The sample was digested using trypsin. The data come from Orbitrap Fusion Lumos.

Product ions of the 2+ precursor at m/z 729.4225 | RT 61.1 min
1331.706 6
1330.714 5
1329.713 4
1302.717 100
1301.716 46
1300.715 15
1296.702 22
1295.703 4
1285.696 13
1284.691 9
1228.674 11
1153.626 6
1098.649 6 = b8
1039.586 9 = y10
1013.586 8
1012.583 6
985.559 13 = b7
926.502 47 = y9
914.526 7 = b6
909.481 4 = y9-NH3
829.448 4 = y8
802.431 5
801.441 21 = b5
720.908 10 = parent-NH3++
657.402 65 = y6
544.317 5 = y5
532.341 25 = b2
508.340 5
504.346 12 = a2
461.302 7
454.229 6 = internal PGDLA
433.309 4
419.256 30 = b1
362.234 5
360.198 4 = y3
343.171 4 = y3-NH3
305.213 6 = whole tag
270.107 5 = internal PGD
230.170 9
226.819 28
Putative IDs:
1) (tmtpro)-NLPGDLAIQGR (high)
Modifications: a TMTpro tag on the N-terminus; Theoretical neutral mass: 1456.8323 Da; Mass error: -1.2 ppm; Cleavages seen: 7 of 10; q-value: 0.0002